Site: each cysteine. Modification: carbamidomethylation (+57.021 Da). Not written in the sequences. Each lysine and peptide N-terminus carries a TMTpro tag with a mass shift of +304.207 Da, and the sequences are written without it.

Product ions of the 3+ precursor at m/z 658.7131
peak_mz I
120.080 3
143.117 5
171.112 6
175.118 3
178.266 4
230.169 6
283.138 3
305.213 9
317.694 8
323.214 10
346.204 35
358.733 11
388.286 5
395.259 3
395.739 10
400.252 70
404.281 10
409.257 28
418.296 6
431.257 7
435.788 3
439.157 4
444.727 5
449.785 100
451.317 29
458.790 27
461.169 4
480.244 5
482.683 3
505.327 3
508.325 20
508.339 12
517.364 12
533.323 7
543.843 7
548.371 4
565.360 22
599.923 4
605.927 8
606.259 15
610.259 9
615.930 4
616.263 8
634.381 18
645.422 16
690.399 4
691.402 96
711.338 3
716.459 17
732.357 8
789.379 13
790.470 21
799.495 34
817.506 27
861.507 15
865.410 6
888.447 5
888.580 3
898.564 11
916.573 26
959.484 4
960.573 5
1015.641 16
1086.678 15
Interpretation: VLQATVVAVGS[Phospho]GGK (prob. 0.99)
Molecular formula: C72[13C]14H151N18[15N]4O27P
Explained intensity: 57%
Backbone bonds with an ion: 13 of 13
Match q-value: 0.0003
Precursor neutral mass: 1973.117 Da
Order taken from the database: none
Annotated peaks: [(143.117, "VA-CO internal"), (171.112, "VA internal"), (305.213, "whole tag"), (317.694, "y4-H3PO4^2"), (346.204, "y5-H3PO4^2"), (395.739, "y6-H3PO4^2"), (404.281, "b1"), (431.257, "y7-H3PO4^2"), (444.727, "y6^2"), (451.317, "y1"), (480.244, "y7^2"), (508.339, "y2"), (517.364, "b2"), (565.360, "y3"), (634.381, "y4-H3PO4"), (645.422, "b3"), (691.402, "y5-H3PO4"), (716.459, "b4"), (732.357, "y4"), (789.379, "y5"), (790.470, "y6-H3PO4"), (799.495, "b5-H2O"), (817.506, "b5"), (861.507, "y7-H3PO4"), (888.447, "y6"), (888.580, "a6"), (898.564, "b6-H2O"), (916.573, "b6"), (959.484, "y7"), (960.573, "y8-H3PO4"), (1015.641, "b7"), (1086.678, "b8")]

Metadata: Sample conditions: fraction: 1. Proteolysis was carried out with trypsin. How were the ions fragmented? By HCD.